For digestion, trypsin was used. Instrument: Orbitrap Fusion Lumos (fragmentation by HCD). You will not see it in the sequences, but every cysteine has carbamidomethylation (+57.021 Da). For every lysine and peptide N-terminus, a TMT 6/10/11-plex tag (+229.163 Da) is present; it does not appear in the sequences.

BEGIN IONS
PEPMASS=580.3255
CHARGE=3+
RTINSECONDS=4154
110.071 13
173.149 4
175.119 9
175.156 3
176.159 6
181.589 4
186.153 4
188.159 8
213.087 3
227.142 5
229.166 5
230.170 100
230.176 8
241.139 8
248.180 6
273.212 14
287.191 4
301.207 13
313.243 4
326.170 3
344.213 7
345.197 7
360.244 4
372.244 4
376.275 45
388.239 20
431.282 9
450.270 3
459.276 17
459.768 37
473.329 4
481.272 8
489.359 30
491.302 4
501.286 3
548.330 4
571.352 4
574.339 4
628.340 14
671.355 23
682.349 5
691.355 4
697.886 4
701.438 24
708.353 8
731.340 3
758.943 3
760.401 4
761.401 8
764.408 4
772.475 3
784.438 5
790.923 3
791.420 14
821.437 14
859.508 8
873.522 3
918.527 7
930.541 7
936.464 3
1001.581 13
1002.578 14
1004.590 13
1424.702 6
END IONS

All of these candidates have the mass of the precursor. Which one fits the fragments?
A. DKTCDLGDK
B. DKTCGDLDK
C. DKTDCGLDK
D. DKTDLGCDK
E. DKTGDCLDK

D fits best.

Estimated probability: 99%
Labelled peaks: [(230.170, "cleaved tag"), (326.170, "y3++"), (345.197, "b1"), (376.275, "y1"), (459.768, "b4++"), (491.302, "y2"), (574.339, "int(KTD)"), (682.349, "b8++"), (697.886, "y8++"), (708.353, "y4"), (821.437, "y5"), (918.527, "b4"), (936.464, "y6")]